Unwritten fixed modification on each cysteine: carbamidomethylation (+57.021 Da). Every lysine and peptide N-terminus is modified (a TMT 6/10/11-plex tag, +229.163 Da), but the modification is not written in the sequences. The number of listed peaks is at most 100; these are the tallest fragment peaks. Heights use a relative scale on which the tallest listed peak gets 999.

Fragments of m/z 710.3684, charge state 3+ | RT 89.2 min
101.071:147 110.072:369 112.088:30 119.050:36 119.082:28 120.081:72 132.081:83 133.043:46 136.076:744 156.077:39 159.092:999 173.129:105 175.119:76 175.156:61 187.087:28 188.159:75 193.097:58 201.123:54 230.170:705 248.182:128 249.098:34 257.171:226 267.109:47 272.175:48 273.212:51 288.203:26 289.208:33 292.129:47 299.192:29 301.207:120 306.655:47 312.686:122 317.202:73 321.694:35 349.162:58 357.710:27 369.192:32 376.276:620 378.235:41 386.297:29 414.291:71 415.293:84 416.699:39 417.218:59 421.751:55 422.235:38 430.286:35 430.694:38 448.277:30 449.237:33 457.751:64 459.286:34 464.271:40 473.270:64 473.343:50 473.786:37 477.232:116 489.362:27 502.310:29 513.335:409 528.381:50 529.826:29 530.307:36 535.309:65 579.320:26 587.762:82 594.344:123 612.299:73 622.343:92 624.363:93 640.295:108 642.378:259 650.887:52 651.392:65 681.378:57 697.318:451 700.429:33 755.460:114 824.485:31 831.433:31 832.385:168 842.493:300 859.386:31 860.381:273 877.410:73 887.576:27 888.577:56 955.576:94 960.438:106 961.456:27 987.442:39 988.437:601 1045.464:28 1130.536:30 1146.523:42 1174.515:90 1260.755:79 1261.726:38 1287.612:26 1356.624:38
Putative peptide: SCYGYQWLSIEHK, almost certain
Mods: only the fixed ones | Molecular formula: C92[13C]8H147N21[15N]2O26S | Intensity explained: 73% | Bonds covered: 12 of 12 | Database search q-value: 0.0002 | Protein match: Alpha-2-macroglobulin (A2M, A0A8C0PDB0) | Position in protein: 430-442 | Residues whose order the peaks leave open: none
Annotation:
ion	m/z
imm Q	101.07
imm H	110.07
imm C(cam)	133.04
imm Y	136.08
imm W	159.09
internal-LS-28	173.13
internal-LS	201.12
cleaved tag	230.17
internal-EH-18	249.10
y2^2+	257.17
internal-EH	267.11
a1	289.21
internal-YQ	292.13
y3-18^2+	312.69
b1	317.20
y3^2+	321.69
y1	376.28
y4^2+	378.24
y5^2+	421.75
a2	449.24
b2	477.23
y2	513.34
a3	612.30
y3-18	624.36
b3	640.30
y3	642.38
b4	697.32
y4	755.46
y5-18	824.49
a5	832.39
y5	842.49
b5	860.38
b12^2+	877.41
y6	955.58
a6	960.44
b6	988.44
a7	1146.52
b7	1174.52
b8	1287.61
b9-18	1356.62

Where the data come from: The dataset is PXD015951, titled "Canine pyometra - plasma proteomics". Source organism: Canis lupus familiaris. The digestion used trypsin. Instrument of acquisition: Q Exactive Plus.